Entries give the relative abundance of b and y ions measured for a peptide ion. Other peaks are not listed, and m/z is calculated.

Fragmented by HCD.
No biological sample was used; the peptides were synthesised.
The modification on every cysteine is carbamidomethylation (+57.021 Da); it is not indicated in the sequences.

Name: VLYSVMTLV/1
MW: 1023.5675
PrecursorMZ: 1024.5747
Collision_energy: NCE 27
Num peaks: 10
213.160 227 b2+
231.170 91 y2+
332.218 91 y3+
376.223 431 b3+
463.258 681 y4+
562.327 908 y5+
693.364 590 b6+
794.412 999 b7+
812.422 114 y7+
907.496 613 b8+

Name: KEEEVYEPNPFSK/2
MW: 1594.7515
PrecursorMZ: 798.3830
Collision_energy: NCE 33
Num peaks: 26
147.113 100 y1+
234.145 400 y2+
258.145 140 b2+
381.213 100 y3+
387.187 120 b3+
454.206 20 b7++
478.266 819 y4+
502.732 10 b8++
516.230 110 b4+
559.754 30 b9++
592.309 60 y5+
608.280 30 b10++
615.298 240 b5+
689.362 999 y6+
778.362 120 b6+
818.404 200 y7+
907.404 400 b7+
981.468 549 y8+
1004.457 30 b8+
1080.536 220 y9+
1118.500 390 b9+
1209.579 150 y10+
1338.621 220 y11+
1362.621 50 b11+
1449.653 60 b12+
1467.664 170 y12+

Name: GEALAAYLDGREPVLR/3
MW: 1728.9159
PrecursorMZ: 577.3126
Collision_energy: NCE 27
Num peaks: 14
175.119 20 y1+
187.071 200 b2+
258.108 240 b3+
371.193 40 b4+
413.748 100 y7++
442.230 30 b5+
471.262 20 y8++
484.324 20 y4+
527.804 50 y9++
609.336 200 y10++
644.854 470 y11++
680.373 999 y12++
736.915 340 y13++
772.433 490 y14++